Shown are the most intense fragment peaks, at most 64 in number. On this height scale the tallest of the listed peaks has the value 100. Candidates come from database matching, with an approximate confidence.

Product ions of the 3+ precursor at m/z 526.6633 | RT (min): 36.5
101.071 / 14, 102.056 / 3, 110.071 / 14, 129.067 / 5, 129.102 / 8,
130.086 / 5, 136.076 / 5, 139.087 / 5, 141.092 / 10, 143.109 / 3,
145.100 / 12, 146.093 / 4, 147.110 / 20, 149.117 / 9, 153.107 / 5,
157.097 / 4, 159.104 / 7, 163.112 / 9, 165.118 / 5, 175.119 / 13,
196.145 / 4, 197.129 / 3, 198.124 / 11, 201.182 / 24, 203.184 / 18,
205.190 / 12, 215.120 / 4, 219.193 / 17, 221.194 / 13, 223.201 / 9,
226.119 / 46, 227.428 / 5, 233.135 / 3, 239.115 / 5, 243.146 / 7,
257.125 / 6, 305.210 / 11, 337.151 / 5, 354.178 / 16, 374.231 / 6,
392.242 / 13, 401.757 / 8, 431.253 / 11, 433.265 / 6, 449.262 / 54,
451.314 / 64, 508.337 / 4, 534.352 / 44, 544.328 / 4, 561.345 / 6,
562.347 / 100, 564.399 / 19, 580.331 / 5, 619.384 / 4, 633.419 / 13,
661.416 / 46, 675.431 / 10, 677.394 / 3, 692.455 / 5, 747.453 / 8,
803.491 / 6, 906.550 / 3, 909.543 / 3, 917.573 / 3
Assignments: y1 +K[iTRAQ8plex] 451.31, y2 +I 564.40, y3 +Q 692.46, y5 +PQ 917.57, b1 +[iTRAQ8plex]-S 392.24, b2 +G 449.26, b3 +L 562.35, b4 +V 661.42, y3-NH3 675.43, y4-NH3 803.49, b2-H2O 431.25, a3 534.35, a4 633.42, int PQ-CO 198.12, int PQ 226.12, int QQ 257.13, int PQQ 354.18, Q immonium 101.07, whole tag 305.21
Best match: [iTRAQ8plex]-SGLVPQQIK[iTRAQ8plex]
P(correct): 0.99
Modifications: an iTRAQ 8-plex tag on the N-terminus and an iTRAQ 8-plex tag on K9
Elemental formula: C57[13C]14H124N18[15N]2O19
Precursor mass error: -5.1 ppm
Intensity explained: 59%
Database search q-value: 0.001
Neutral mass: 1576.968 Da

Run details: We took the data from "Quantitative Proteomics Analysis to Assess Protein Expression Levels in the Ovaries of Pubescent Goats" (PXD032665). The sample comes from Capra hircus. Sample conditions: strain: Anhui white goat; material: ovary; itraq mix: prepubertal and pubertal ovaries. Protease: trypsin. The instrument used was Q Exactive HF.